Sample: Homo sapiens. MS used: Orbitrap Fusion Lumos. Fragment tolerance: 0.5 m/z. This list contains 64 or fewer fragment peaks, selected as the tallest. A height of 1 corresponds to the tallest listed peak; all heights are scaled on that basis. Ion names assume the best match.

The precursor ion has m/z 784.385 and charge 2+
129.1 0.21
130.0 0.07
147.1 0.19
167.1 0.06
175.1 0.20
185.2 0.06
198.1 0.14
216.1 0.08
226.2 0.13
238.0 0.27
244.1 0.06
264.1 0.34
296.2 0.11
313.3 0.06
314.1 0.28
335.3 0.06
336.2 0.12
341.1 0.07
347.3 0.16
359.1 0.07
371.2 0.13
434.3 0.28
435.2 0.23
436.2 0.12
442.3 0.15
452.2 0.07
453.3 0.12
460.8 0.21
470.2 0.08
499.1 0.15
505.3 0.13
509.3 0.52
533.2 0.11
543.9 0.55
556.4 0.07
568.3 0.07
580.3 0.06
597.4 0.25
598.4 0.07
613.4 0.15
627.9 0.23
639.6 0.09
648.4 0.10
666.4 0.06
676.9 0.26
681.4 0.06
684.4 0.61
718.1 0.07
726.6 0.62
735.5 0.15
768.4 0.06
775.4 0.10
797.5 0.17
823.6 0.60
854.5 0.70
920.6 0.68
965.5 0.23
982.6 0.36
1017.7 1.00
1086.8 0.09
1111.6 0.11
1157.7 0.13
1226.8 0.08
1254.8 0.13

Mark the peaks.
[(175.1, "y1"), (371.2, "y3"), (442.3, "y4"), (499.1, "y5"), (556.4, "y6"), (613.4, "y7"), (726.6, "y8"), (823.6, "y9"), (920.6, "y10"), (460.8, "y10++"), (1017.7, "y11"), (509.3, "y11++"), (676.9, "y14++"), (216.1, "b2"), (313.3, "b3"), (648.4, "b6"), (1086.8, "y12-H3PO4"), (543.9, "y12-H3PO4++"), (1157.7, "y13-H3PO4"), (1254.8, "y14-H3PO4"), (198.1, "b2-H2O"), (296.2, "b3-NH3"), (453.3, "b5-H3PO4"), (533.2, "b5-H2O"), (735.5, "p-H3PO4++"), (775.4, "p-H2O++")]

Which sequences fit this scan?
#1 QSPAS[+79.9663]PPPLGGGAPVR | 90%
#2 WGLAAGKGLKEDS[+79.9663]R | 5%

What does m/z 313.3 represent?
m/z 313.3 is assigned as b3, that is, the first 3 residues (QSP), charge 1+.

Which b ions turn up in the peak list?
b2, b3 and b6.

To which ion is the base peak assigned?
m/z 1017.7 is labelled y11, which refers to the last 11 residues (PPPLGGGAPVR), charge 1+.

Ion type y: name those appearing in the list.
y1, y3, y4, y5, y6, y7, y8, y9, y10, y11 and y14.